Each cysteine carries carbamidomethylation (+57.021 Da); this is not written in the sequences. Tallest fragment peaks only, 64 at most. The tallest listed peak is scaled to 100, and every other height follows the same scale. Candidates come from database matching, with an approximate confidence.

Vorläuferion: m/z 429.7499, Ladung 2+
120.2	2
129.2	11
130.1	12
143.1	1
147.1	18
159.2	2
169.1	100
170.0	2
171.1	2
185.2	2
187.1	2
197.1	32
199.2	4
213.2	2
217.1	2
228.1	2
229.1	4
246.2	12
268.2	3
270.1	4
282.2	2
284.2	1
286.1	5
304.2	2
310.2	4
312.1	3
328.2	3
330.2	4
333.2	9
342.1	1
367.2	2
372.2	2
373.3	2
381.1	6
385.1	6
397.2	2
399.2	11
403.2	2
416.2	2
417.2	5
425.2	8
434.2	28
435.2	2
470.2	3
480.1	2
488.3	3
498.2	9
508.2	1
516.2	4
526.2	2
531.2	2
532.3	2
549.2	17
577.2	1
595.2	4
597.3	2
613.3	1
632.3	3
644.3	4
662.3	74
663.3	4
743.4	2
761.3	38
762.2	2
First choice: PVLDTSVK - near certain
Modifications: none; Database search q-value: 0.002; Cleavage: one end was not made by the enzyme
Peak identities:
120.2	2 = ?
129.2	11 = y1-18
130.1	12 = y1-17
143.1	1 = ?
147.1	18 = y1
159.2	2 = ?
169.1	100 = a2
170.0	2 = ?
171.1	2 = ?
185.2	2 = ?
187.1	2 = ?
197.1	32 = b2
199.2	4 = ?
213.2	2 = ?
217.1	2 = ?
228.1	2 = ?
229.1	4 = y2-17
246.2	12 = y2
268.2	3 = ?
270.1	4 = ?
282.2	2 = ?
284.2	1 = ?
286.1	5 = ?
304.2	2 = ?
310.2	4 = b3
312.1	3 = ?
328.2	3 = ?
330.2	4 = ?
333.2	9 = y3
342.1	1 = ?
367.2	2 = ?
372.2	2 = ?
373.3	2 = ?
381.1	6 = ?
385.1	6 = ?
397.2	2 = a4
399.2	11 = ?
403.2	2 = ?
416.2	2 = y4-18
417.2	5 = y4-17
425.2	8 = b4
434.2	28 = y4
435.2	2 = y4 13C
470.2	3 = ?
480.1	2 = ?
488.3	3 = ?
498.2	9 = a5
508.2	1 = ?
516.2	4 = ?
526.2	2 = ?
531.2	2 = ?
532.3	2 = ?
549.2	17 = y5
577.2	1 = ?
595.2	4 = b6-18
597.3	2 = ?
613.3	1 = ?
632.3	3 = ?
644.3	4 = y6-18
662.3	74 = y6
663.3	4 = y6 13C
743.4	2 = y7-18
761.3	38 = y7
762.2	2 = y7 13C

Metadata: Material from Salmonella phage SPN3US was analysed. Sample details: material: cells; medium: M9CA medium with glucose. Proteolysis was carried out with trypsin. Note that the instrument was Orbitrap Fusion Lumos. Low-resolution MS/MS; allow 0.5 m/z on fragment masses.